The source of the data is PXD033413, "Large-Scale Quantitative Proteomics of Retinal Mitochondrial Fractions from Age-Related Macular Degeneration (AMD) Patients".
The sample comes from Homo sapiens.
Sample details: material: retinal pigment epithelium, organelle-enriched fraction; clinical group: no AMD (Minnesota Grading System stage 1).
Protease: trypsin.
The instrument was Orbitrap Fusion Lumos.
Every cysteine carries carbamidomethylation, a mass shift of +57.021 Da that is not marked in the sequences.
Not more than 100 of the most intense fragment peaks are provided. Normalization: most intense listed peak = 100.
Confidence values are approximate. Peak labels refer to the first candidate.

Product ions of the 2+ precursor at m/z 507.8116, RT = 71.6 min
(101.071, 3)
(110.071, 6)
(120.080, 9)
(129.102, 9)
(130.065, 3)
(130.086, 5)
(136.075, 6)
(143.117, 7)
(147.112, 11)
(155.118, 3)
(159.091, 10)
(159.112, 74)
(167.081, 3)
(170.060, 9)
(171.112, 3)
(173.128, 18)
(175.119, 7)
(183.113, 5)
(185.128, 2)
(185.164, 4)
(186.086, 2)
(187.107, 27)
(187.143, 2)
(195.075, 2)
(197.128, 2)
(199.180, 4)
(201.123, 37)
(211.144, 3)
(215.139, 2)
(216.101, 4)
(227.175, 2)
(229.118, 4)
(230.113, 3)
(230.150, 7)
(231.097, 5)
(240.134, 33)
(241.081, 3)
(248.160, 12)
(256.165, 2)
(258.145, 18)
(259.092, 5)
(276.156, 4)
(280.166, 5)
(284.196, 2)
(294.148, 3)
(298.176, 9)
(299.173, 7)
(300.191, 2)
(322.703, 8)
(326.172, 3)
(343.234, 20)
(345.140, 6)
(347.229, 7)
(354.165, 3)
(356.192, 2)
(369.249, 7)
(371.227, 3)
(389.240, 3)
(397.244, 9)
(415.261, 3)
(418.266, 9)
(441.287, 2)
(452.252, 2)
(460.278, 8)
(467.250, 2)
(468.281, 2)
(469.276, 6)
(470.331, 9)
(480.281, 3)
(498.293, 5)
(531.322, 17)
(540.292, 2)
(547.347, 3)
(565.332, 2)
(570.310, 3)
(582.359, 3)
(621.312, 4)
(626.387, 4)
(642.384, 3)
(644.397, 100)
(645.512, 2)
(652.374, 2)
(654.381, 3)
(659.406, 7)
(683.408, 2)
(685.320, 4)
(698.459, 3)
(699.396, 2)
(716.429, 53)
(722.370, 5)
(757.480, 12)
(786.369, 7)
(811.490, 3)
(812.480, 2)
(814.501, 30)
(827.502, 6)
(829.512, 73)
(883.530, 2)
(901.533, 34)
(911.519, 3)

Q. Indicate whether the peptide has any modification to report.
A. Negative.

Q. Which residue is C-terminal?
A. Lysine (K).

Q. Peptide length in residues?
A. Number of residues: 10.

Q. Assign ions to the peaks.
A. 644.397 (y6); 201.123 (b2); 901.533 (y9); 240.134 (b3-H2O); 814.501 (y8); 343.234 (a4); 173.128 (a2); 258.145 (b3); 248.160 (y2); 757.480 (y7); 147.112 (y1); 298.176 (internal LPS); 397.244 (internal PSLV); 129.102 (y1-H2O); 322.703 (y6(2+)); 347.229 (y3); 230.150 (a3); 498.293 (internal PSLVT); 183.113 (b2-H2O); 130.086 (y1-NH3); 280.166 (internal LPS-H2O); 626.387 (y6-H2O); 547.347 (y5); 371.227 (b4); 883.530 (y9-H2O); 468.281 (b5)

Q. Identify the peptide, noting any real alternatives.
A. LSGLPSLVTK (very high)
Probable co-eluting peptide: SVLGQLGITK [z=2] - 187.107 (b2); 300.191 (b3); 418.266 (y4); 659.406 (y6); 716.429 (y7); 829.512 (y8)